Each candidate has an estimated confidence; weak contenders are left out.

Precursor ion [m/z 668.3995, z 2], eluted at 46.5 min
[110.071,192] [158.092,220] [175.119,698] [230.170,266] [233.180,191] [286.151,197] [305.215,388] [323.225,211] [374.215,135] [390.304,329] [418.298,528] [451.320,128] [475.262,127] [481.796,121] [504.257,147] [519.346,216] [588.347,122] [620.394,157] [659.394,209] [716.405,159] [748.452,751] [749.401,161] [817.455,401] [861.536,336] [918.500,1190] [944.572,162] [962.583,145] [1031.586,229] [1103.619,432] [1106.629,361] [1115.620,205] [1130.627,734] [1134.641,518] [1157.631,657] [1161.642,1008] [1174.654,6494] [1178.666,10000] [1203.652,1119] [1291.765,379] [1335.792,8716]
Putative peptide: (+304.21)-ITTQITAGAR - very strong
Chemical formula: C51[13C]7H103N15[15N]2O18
Mass error: +0.1 ppm
Matched intensity: 39%
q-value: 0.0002
Neutral mass: 1334.784 Da
Residues whose order the peaks leave open: A7-A9
Fragment ions: 175.119 -> y1, 374.215 -> y4, 475.262 -> y5, 588.347 -> y6, 716.405 -> y7, 817.455 -> y8, 918.500 -> y9, 418.298 -> b1, 519.346 -> b2, 620.394 -> b3, 748.452 -> b4, 861.536 -> b5, 962.583 -> b6, 158.092 -> y1-NH3, 286.151 -> y3-NH3, 944.572 -> b6-H2O, 390.304 -> a1, 659.394 -> precursor-H2O²⁺, 1335.792 -> precursor, 305.215 -> cleaved tag

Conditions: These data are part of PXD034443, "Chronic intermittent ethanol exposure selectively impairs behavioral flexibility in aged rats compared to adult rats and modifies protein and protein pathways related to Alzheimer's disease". The sample originates from Rattus norvegicus. Enzymatic digestion was performed using trypsin. MS/MS acquired on Q Exactive HF.